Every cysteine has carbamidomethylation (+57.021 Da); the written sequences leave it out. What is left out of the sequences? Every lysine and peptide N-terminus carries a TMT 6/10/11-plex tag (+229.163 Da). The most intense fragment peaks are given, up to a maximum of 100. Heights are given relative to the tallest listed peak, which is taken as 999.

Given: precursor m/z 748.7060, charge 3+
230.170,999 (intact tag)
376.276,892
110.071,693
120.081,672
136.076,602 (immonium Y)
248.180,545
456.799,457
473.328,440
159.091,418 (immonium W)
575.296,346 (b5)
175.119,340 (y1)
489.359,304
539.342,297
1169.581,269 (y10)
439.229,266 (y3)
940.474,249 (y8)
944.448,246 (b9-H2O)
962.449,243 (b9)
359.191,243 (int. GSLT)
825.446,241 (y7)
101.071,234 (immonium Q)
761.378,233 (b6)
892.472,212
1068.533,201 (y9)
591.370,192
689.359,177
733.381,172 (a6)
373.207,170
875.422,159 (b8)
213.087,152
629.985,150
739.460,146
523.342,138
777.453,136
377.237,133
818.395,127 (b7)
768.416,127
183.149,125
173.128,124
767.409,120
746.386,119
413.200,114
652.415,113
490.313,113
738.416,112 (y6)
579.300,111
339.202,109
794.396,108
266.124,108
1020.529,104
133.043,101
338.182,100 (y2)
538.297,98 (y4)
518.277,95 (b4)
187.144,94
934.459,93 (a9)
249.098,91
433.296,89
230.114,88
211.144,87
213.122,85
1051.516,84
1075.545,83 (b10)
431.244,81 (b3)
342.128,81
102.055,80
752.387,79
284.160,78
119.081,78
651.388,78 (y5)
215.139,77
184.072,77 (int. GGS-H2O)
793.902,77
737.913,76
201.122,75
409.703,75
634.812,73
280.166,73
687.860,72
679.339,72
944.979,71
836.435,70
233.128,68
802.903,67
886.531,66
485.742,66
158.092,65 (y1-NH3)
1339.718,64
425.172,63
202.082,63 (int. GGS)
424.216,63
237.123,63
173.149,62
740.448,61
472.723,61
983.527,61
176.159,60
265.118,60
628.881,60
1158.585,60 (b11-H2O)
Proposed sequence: GGSSGWGGSLTQDSSLVTYR
Assignment confidence: 99%
Monoisotopic mass: 2243.1021 Da
Mass error: -2.7 ppm
Explained intensity: 39%
Species: Bos taurus
Measured neutral mass: 2243.096 Da
Order not fixed by the main ion series: G1-S3

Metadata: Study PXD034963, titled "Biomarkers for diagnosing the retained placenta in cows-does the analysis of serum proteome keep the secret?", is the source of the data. The sample was prepared from Bos taurus. The study asked whether the serum proteome of dairy cows reveals biomarkers of retained placenta. Serum collected 12-24 h after calving from 9 cows with retained placenta and 6 with physiologic puerperium was compared by TMT-labelled LC-MS/MS, with each run holding five samples plus a pooled internal standard. The sample: material: serum; time: 12-24 h after calving; mixed groups: retained placenta and physiologic puerperium samples plus pooled internal standard. Digestion enzyme: trypsin. MS instrument: Q Exactive.